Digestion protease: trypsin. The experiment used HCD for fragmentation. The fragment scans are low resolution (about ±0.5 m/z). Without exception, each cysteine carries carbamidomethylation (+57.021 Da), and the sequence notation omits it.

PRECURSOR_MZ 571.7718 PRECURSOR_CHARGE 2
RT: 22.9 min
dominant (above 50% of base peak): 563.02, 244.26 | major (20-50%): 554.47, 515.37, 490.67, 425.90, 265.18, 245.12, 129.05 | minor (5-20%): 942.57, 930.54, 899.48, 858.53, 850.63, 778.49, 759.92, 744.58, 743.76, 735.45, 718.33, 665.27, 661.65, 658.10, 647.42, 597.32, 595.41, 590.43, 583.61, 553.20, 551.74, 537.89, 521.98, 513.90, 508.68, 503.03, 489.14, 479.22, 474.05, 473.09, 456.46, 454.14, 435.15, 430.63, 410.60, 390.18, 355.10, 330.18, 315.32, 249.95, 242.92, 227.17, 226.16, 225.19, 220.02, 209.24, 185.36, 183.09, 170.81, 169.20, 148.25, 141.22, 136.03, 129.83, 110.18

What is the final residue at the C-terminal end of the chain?
Lysine, written K.

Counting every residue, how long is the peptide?
It has 9 residues.

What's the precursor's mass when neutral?
First m/z − 1.00728, then × 2: 1141.529 Da.

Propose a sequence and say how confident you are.
EYDKEYAPK
Certainty: firm

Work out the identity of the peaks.
mz,ion
244.26,y2
315.32,y3
735.45,y6
850.63,y7
425.90,y7^2+
665.27,b5
899.48,b7
226.16,y2-H2O
390.18,b3-H2O
647.42,b5-H2O
265.18,a2
563.02,p-H2O^2+
136.03,imm. Y

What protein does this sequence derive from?
AlgP-related protein (DR_1480, Q9RUB1), residues 132 to 140.

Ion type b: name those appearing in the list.
b5 and b7.

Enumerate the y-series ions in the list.
y2, y3, y6 and y7.

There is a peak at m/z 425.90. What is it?
The peak at m/z 425.90 is assigned to y7^2+, which represents the last 7 residues (DKEYAPK), charge 2+.